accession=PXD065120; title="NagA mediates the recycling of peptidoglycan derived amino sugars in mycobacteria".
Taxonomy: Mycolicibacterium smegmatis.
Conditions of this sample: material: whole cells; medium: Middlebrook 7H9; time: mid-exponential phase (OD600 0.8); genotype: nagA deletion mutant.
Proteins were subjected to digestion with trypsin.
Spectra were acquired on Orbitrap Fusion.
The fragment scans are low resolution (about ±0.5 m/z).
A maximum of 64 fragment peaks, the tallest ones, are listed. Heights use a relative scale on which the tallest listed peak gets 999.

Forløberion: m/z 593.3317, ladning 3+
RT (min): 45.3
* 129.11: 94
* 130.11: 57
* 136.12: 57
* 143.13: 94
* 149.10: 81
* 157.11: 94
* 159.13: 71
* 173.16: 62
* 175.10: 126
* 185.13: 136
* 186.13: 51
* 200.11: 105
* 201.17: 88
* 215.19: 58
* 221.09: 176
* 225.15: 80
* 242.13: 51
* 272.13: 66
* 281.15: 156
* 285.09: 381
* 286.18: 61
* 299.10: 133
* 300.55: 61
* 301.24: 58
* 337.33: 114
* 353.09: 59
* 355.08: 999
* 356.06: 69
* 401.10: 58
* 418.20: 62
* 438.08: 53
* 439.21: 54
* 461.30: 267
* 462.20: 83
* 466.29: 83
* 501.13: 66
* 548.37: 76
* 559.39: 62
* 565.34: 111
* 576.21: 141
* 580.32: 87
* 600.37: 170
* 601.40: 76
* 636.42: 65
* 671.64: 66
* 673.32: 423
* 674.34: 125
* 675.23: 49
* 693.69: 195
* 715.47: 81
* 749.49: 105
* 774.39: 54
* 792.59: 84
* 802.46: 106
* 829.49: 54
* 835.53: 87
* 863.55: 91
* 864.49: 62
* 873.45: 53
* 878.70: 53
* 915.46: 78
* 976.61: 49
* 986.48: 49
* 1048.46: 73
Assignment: KVPPASIVAIEPDGTQR - confident, 99%
Modified residues: none
Chemical formula: C78H132N22O25
Monoisotopic mass: 1776.9734 Da
Precursor error: -0.1 ppm
Share of listed intensity explained: 35%
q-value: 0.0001
Protein's organism: Mycolicibacterium smegmatis
Order taken from the database: K1-S6, I7-V8, G14-Q16
Matched peaks: y1-H2O = 157.11 | y1 = 175.10 | a2 = 200.11 | y2-H2O = 285.09 | y6²⁺ = 337.33 | y4 = 461.30 | y4+i = 462.20 | y5 = 576.21 | b6 = 580.32 | y6 = 673.32 | y6+i = 674.34 | b8 = 792.59 | y7 or b16²⁺ = 802.46 | b9 = 863.55 | b9+i = 864.49 | y8 = 915.46 | b10 = 976.61 | y9 = 986.48